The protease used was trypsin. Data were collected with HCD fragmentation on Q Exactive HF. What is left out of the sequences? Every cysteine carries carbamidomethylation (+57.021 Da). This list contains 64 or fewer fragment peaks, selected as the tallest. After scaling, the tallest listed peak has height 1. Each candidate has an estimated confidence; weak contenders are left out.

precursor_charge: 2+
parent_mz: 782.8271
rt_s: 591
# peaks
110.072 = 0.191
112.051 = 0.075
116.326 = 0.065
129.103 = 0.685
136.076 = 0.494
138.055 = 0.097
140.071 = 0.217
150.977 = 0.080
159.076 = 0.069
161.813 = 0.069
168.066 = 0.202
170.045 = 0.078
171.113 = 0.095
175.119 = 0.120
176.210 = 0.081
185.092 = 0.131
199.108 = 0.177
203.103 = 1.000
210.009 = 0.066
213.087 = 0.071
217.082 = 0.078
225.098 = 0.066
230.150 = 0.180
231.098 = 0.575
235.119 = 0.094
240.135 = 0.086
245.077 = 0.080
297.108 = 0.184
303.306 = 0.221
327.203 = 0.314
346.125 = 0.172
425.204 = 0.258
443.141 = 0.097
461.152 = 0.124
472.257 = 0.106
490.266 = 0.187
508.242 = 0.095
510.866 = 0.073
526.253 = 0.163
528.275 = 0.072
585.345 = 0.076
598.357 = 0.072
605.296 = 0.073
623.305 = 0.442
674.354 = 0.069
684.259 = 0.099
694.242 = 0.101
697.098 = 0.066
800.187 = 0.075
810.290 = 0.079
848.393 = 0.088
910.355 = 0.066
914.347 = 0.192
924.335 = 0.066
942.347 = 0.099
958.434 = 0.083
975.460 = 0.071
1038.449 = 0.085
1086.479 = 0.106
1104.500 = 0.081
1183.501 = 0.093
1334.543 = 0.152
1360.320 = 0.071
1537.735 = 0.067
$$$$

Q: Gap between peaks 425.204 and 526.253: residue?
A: Subtraction gives 101.049, which matches the residue mass of threonine (T) (101.048).

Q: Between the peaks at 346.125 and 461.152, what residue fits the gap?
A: Measured gap 115.027 versus residue mass 115.027: a match to aspartate (D).

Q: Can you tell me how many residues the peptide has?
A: 13 residues in total.

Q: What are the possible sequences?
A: TEDDEQSHPTKYD
Confidence in the match: almost certain, 99%
Other contenders: none

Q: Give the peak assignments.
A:
- imm. H, 110.072
- imm. Y, 136.076
- int PT-CO, 171.113
- int PT, 199.108
- a2, 203.103
- b2-H2O, 213.087
- int ED-CO, 217.082
- int SH, 225.098
- int TK, 230.150
- b2, 231.098
- int HP, 235.119
- int ED, 245.077
- y2, 297.108
- int PTK, 327.203
- b3, 346.125
- y3, 425.204
- b4-H2O, 443.141
- b4, 461.152
- int PTKY, 490.266
- y4-H2O, 508.242
- y4, 526.253
- y5-H2O, 605.296
- y5, 623.305
- a8, 914.347
- b8-H2O, 924.335
- b8, 942.347
- y8-NH3, 958.434
- y8, 975.460
- y9-H2O, 1086.479
- y9, 1104.500
- y11, 1334.543

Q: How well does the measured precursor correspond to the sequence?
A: We calculate m/z 782.8235, so the error is +4.6 ppm.